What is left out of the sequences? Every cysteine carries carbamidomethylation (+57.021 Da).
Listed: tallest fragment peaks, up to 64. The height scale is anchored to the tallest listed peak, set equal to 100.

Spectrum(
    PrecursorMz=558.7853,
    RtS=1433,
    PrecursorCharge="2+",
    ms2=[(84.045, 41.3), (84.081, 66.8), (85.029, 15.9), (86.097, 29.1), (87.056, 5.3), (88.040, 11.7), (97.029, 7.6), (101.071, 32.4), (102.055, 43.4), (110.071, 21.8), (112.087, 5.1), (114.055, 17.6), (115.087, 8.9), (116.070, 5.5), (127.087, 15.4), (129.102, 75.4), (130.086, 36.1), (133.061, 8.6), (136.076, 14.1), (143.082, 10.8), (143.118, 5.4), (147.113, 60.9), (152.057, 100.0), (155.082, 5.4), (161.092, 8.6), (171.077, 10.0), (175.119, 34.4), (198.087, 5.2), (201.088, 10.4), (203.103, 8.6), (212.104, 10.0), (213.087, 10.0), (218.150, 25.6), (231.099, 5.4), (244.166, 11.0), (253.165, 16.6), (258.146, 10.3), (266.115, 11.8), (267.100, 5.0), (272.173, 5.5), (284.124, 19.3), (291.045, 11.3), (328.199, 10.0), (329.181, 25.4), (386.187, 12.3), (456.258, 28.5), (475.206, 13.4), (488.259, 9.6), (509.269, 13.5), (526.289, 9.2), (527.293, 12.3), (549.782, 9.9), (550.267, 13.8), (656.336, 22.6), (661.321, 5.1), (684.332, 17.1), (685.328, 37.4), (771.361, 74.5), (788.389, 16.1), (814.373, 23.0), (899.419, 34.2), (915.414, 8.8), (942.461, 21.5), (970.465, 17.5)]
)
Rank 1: IRADAEDQAK (99%)
Formula: C45H77N15O18 | Explained intensity: 56% | Bond coverage: 6 of 9 | Organism: Mus musculus | Observed mass: 1115.556 Da | Residues whose order the peaks leave open: I1-D4
Matched peaks: y1-H2O 129.102; b7 771.361; K-NH3 immonium 84.081; y1 147.113; E immonium 102.055; E-H2O immonium 84.045; y1-NH3 130.086; b8 899.419; Q immonium 101.071; L/I immonium 86.097; b4 456.258; y2 218.150; y3-NH3 329.181; b6 656.336; a9 942.461; b9 970.465; b2-NH3 253.165; precursor-NH3 2+ 550.267; b5 527.293; b7 2+ 386.187; D immonium 88.040; y3-H2O 328.199; precursor-H2O 2+ 549.782; R-NH3 immonium 112.087; y6 661.321

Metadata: Sampled organism(s): Mus musculus. The sample: genotype: wild type. Protease for the digest: trypsin. Spectra were recorded on Q Exactive Plus using HCD fragmentation.